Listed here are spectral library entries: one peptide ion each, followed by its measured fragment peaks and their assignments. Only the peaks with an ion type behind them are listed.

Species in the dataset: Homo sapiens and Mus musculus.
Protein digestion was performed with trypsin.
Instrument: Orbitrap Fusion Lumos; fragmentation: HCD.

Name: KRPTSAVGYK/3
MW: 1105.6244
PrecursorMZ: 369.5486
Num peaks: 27
143.12 8 int. AV-CO
147.11 59 y1
171.11 13 int. AV
181.10 4 int. PT-H2O
199.11 3 int. PT
228.13 3 int. AVG
233.64 4 b4-NH3^2
268.18 38 b2-NH3
285.20 5 b2
292.17 4 y2-H2O
310.18 27 y2
315.17 3 int. SAVG
321.19 5 b6^2
367.20 100 y3
411.72 3 y8^2
466.27 53 y4
489.77 9 y9^2
537.30 21 y5
552.32 11 b5-H2O
553.31 22 b5-NH3
606.33 7 y6-H2O
613.38 14 a6
641.37 20 b6
725.38 6 y7
769.47 3 a8
780.44 20 b8-NH3
797.46 17 b8
Confidence: 0.99